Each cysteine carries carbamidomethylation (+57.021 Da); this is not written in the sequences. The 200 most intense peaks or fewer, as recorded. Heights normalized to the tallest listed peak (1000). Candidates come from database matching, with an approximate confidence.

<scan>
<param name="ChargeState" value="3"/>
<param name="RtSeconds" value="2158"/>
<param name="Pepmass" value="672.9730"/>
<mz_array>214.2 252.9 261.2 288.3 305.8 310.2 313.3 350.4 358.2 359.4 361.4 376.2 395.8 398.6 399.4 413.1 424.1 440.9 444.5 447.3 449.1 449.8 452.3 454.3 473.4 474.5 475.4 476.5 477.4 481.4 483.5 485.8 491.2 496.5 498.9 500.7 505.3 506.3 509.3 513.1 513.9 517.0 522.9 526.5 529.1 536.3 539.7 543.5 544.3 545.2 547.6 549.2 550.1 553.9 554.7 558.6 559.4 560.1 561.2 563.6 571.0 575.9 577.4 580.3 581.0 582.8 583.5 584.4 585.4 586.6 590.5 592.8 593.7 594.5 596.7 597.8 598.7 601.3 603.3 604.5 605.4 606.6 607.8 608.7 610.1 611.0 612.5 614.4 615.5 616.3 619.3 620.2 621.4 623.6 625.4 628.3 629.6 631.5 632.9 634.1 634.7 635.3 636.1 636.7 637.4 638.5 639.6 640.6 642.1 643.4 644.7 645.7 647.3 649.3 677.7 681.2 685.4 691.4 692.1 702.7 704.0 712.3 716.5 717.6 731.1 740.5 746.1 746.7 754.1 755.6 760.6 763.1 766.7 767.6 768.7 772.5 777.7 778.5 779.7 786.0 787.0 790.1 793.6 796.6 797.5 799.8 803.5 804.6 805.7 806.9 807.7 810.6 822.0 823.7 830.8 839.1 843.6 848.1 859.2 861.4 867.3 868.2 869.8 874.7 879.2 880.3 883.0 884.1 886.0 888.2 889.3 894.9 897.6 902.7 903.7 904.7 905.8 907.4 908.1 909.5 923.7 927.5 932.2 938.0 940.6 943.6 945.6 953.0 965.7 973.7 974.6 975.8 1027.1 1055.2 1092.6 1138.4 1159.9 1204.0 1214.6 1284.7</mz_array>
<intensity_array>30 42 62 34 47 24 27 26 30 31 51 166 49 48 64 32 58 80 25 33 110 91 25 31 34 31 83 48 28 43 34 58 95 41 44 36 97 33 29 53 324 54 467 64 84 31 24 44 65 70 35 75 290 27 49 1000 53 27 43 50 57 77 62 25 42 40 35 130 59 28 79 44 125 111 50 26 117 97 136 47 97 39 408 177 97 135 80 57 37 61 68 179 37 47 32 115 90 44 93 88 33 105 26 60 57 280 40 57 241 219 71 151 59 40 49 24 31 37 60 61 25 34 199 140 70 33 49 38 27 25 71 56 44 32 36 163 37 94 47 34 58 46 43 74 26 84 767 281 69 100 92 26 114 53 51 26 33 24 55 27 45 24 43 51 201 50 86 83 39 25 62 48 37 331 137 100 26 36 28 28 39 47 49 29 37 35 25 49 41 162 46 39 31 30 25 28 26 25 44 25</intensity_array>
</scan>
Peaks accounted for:
| m/z | ion |
|---|---|
| 376.2 | y4 |
| 475.4 | y5 |
| 603.3 | y6 |
| 716.5 | y7 |
| 803.5 | y8 |
| 902.7 | y9 |
| 973.7 | y10 |
| 883.0 | y17++ |
| 310.2 | b3 |
| 447.3 | b4 |
| 610.1 | b5 |
| 522.9 | b9++ |
| 558.6 | b10++ |
| 1214.6 | b11 |
| 607.8 | b11++ |
| 879.2 | b16++ |
| 513.9 | b9-H2O++ |
| 804.6 | y8 13C |
| 903.7 | y9 13C |
| 974.6 | y10 13C |
ID: HN(deam)GHYGETM(ox)AVSLQVDGGK (90%)
Mods: deamidation on N2 and oxidation on M9
Monoisotopic mass: 2015.9007 Da
Matched intensity: 32%
Cleavages seen: 12 of 18
Source protein: Polymeric immunoglobulin receptor (PIGR, A0A8V1ACV0)
Residues: 457-475
Order not shown by the fragments: H1-N2, G6-M9, G17-K19

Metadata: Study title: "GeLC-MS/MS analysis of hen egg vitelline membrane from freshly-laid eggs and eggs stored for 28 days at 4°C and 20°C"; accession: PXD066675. Source species: Gallus gallus. The sample: strain: Lohmann Tradition laying hens; material: egg vitelline membrane; time: 0 days (freshly laid); treatment: none (freshly laid). Proteins were proteolysed with trypsin. Spectra from LTQ Orbitrap Velos. Fragment m/z values are accurate only to about 0.5.